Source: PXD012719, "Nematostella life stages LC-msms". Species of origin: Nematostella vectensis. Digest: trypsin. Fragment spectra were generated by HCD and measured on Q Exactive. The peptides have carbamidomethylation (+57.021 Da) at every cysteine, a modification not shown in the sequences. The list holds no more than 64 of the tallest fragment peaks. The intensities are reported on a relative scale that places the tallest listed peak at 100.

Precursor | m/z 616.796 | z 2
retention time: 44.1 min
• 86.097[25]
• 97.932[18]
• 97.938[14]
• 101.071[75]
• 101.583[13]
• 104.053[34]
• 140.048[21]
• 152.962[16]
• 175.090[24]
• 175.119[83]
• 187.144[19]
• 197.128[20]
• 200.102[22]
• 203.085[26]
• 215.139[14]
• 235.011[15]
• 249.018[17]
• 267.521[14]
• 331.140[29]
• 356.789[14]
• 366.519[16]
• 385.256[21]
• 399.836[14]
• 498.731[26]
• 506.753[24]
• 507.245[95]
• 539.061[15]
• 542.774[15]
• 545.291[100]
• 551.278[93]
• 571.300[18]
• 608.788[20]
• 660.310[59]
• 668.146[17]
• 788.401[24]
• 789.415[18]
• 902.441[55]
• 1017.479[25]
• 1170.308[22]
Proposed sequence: MAQNKDCPIR
How sure: very high, 99%
Other candidates: -
Modifications: only the fixed ones
Cleavages seen: 8 of 9
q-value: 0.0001
Protein match: Amidohydrolase 3 domain-containing protein (NEMVEDRAFT_v1g202708, A7RVE1)
Protein's organism: Nematostella vectensis
Neutral mass: 1231.577 Da
Fragment ions:
545.291	y4
507.245	y8-NH3 2+
551.278	y9 2+
175.119	y1
101.071	immonium Q
660.310	y5
902.441	y7
104.053	immonium M
331.140	b3
203.085	b2
86.097	immonium L/I
175.090	a2
788.401	y6
506.753	y8-H2O 2+
200.102	AQ internal
385.256	y3
542.774	y9-NH3 2+